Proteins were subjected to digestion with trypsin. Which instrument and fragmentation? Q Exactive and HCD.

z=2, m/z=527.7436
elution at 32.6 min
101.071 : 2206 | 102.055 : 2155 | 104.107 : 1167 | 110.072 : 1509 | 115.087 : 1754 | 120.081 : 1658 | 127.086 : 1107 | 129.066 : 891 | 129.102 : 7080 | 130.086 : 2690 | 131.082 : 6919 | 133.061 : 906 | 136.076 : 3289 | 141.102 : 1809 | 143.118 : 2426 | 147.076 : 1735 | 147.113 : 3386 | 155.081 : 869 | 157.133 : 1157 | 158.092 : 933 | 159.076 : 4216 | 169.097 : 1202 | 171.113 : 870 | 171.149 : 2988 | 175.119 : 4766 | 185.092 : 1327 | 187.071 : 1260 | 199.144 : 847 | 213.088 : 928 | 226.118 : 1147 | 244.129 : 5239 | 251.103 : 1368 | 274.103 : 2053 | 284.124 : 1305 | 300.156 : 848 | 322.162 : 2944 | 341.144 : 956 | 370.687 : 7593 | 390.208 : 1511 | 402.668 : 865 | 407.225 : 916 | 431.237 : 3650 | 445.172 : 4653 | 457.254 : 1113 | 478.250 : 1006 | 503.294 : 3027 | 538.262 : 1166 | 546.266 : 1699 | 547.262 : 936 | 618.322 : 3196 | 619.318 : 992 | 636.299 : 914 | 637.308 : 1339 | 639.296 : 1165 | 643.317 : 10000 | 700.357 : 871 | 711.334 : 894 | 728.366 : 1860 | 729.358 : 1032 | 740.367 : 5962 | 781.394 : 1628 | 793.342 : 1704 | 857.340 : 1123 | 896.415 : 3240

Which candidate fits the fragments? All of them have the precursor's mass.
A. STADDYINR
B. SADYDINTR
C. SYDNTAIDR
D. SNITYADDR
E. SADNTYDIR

B, namely SADYDINTR. Compare the matched b and y ions: 1 for A, 8 for B, 2 for C, 1 for D and 5 for E.

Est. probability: 99%
Annotation:
175.119: y1+
390.208: y3+
503.294: y4+
618.322: y5+
781.394: y6+
896.415: y7+
159.076: b2+
274.103: b3+
158.092: y1-NH3+
131.082: a2+
136.076: imm(Y)